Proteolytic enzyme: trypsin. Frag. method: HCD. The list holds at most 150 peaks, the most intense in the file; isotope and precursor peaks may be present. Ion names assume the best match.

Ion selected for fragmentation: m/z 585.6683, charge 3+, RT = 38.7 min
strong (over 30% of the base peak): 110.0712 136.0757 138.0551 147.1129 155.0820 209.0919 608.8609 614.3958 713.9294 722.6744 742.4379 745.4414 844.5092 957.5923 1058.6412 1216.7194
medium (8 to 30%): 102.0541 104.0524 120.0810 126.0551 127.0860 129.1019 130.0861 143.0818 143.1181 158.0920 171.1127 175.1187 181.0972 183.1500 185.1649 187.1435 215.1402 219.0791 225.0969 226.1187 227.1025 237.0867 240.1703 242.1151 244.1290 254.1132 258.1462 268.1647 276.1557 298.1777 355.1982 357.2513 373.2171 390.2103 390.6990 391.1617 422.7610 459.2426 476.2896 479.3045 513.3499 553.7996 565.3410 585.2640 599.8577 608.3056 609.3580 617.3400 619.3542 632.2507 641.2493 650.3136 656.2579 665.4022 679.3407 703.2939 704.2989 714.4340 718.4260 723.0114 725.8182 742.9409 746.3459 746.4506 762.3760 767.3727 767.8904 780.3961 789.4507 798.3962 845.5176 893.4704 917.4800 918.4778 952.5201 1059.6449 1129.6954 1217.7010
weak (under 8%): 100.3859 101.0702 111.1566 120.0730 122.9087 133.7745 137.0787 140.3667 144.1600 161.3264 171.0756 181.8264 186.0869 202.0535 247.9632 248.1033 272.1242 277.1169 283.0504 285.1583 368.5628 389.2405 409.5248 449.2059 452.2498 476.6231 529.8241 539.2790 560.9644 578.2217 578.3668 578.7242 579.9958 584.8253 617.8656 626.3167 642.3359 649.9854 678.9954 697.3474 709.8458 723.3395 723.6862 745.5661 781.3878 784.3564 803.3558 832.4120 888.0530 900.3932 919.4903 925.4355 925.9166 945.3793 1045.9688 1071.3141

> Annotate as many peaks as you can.
- y1+, 147.1129
- y3+, 357.2513
- y4+, 513.3499
- y5+, 614.3958
- y6+, 745.4414
- y6++, 373.2171
- y7+, 844.5092
- y7++, 422.7610
- y8+, 957.5923
- y8++, 479.3045
- y9+, 1058.6412
- y9++, 529.8241
- y10+, 1129.6954
- y10++, 565.3410
- y11+, 1216.7194
- y11++, 608.8609
- y12++, 665.4022
- y13++, 713.9294
- y13+++, 476.2896
- y14++, 742.4379
- b1+, 171.0756
- b2+, 272.1242
- b5+, 539.2790
- b6+, 626.3167
- b7+, 697.3474
- b8+, 798.3962
- y1-H2O+, 129.1019
- y1-NH3+, 130.0861
- y11-H2O++, 599.8577
- b2-H2O+, 254.1132
- b6-H2O+, 608.3056
- b7-H2O+, 679.3407
- b8-H2O+, 780.3961
- b8-NH3+, 781.3878
- b9-H2O+, 893.4704
- a1+, 143.0818
- a2+, 244.1290
- precursor-NH3+++, 579.9958
- int. GP-CO, 127.0860
- int. GP, 155.0820
- int. TL-CO, 187.1435
- int. TL, 215.1402
- int. GPI, 268.1647
- int. PIS, 298.1777
- int. GPIS, 355.1982
- Imm-Q, 101.0702
- Imm-M, 104.0524
- y13+++ M+1, 476.6231
- y11++ M+1, 609.3580
- y13++ M+1, 714.4340
- y14++ M+1, 742.9409
- y6+ M+1, 746.4506
- y7+ M+1, 845.5176
- y9+ M+1, 1059.6449

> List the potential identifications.
[Acetyl]-QTGPISATLVMTRPIK
Match confidence: high